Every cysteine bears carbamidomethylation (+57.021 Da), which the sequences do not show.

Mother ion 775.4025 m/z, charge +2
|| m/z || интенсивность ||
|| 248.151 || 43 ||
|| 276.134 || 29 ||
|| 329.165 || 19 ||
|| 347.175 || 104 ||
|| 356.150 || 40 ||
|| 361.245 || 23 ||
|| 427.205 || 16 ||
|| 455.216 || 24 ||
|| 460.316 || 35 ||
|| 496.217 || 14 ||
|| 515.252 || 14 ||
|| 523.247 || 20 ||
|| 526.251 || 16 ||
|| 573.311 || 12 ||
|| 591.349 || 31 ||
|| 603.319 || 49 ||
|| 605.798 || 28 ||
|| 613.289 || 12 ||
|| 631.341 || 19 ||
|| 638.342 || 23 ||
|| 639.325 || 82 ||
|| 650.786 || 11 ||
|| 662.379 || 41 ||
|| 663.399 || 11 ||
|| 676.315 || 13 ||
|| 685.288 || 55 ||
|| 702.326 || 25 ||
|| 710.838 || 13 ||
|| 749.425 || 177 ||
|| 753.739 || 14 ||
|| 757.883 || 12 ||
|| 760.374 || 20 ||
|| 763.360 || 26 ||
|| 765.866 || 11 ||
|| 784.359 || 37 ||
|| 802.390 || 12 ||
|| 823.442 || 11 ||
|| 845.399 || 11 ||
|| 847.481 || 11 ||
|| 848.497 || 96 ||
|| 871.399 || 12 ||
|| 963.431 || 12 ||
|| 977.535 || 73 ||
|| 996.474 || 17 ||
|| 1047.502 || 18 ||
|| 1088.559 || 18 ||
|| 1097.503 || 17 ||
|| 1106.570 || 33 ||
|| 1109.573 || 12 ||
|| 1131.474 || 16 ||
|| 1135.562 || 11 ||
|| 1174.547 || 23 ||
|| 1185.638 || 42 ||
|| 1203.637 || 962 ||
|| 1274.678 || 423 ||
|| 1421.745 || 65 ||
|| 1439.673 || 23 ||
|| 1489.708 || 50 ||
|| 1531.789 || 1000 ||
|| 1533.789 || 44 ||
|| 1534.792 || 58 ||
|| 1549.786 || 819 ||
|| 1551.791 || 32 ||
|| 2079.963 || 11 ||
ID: QFAPEEVSAMVLTK
Assignment confidence: very high, 99%
Alternatives: n/a
Modified residues: none | Molecular formula: C69H112N16O22S | Calculated mass: 1548.7858 Da | Error: +3.0 ppm | Protein's organism: Phytophthora nicotianae | Measured neutral mass: 1548.790 Da | Order not fixed by the main ion series: L12-K14
Ions assigned: 361.25: y3; 460.32: y4; 591.35: y5; 662.38: y6; 749.43: y7; 848.50: y8; 977.54: y9; 1106.57: y10; 1203.64: y11; 1274.68: y12; 1421.75: y13; 276.13: b2; 347.18: b3; 1088.56: y10-H2O; 1185.64: y11-H2O; 329.17: b3-H2O; 427.21: b4-NH3; 685.29: b6-NH3; 784.36: b7-NH3; 871.40: b8-NH3; 455.22: int(PEEV); 613.29: int(PEEVSA)

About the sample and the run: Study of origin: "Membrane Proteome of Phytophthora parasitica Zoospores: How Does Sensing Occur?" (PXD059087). Sample origin: Phytophthora nicotianae. The proteins were cleaved with trypsin. The instrument in this experiment was timsTOF Pro.